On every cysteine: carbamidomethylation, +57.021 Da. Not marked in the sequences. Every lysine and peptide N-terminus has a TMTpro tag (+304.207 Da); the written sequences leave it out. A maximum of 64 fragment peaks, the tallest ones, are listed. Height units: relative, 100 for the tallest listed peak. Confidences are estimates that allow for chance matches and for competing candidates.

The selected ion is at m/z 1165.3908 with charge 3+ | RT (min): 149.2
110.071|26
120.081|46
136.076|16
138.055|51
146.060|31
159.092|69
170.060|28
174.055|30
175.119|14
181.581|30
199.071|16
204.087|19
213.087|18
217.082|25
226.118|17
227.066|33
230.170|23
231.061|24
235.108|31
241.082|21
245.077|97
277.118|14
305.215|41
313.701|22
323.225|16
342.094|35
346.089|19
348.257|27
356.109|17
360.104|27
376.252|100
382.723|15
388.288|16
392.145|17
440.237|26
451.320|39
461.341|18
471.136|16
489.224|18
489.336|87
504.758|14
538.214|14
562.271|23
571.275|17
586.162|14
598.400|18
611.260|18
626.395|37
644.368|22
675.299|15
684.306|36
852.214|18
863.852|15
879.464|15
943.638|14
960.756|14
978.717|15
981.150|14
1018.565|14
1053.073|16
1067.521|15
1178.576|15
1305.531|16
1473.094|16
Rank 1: AIHS[Phospho]S[Phospho]DEDEDEDDEEDFEDDDEWED - 60%
Neutral mass: 3493.151 Da
Assignments: 110.071: immonium H; 120.081: immonium F; 159.092: immonium W; 245.077: y2-H2O; 305.215: cleaved tag; 313.701: b3++; 342.094: int DED-H2O; 346.089: int DDD; 348.257: a1; 360.104: int DED; 376.252: b1; 392.145: int EDF; 461.341: a2; 489.224: b6-H3PO4++; 489.336: b2; 538.214: b6++; 598.400: a3; 611.260: b8-H3PO4++; 626.395: b3

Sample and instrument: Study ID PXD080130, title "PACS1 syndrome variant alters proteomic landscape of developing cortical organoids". The sample under study is from Homo sapiens. Sample details: material: cortical organoids. Protease for the digest: trypsin. Instrument: Orbitrap Fusion Lumos (fragmentation by HCD).